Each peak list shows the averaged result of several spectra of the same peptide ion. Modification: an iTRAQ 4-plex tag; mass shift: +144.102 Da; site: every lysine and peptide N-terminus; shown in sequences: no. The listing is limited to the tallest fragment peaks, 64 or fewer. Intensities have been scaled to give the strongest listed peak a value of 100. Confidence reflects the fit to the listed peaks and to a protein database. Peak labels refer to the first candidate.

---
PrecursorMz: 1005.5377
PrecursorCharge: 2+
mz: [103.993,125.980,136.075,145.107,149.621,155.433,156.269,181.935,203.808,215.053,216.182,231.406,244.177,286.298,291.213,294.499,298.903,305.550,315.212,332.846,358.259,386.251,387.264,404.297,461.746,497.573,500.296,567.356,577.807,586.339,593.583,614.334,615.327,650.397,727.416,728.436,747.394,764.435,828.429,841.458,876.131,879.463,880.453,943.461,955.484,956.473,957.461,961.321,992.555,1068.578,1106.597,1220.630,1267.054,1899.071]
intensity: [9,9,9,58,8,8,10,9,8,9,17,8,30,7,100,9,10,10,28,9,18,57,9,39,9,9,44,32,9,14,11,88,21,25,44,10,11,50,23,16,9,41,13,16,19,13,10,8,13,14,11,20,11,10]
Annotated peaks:
* 291.21 = y1
* 404.30 = y2
* 567.36 = y3
* 828.43 = y5
* 244.18 = b1
* 315.21 = b2
* 386.25 = b3
* 500.30 = b4
* 614.33 = b5
* 727.42 = b6
* 841.46 = b7
* 955.48 = b8
* 1068.58 = b9
* 387.26 = y2-NH3
* 650.40 = y4-CH4SO
* 764.44 = y5-CH4SO
* 747.39 = y11-NH3++
* 216.18 = a1
* 358.26 = a3
* 586.34 = a5
* 136.08 = Y immonium
* 145.11 = tag ion
* 615.33 = b5 M+1
* 956.47 = b8 M+1
* 957.46 = b8 M+2
Candidate sequences: {"VAANNINNLNNM[+15.9949]YLK": "very strong, 99%"}
Modified residues: oxidation on M12 | Formula: C81[13C]6H144N24[15N]2O26S | Matched intensity: 71% | Cleavages seen: 13 of 14

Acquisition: Derived from Plasmodium falciparum. The fragmentation method was HCD.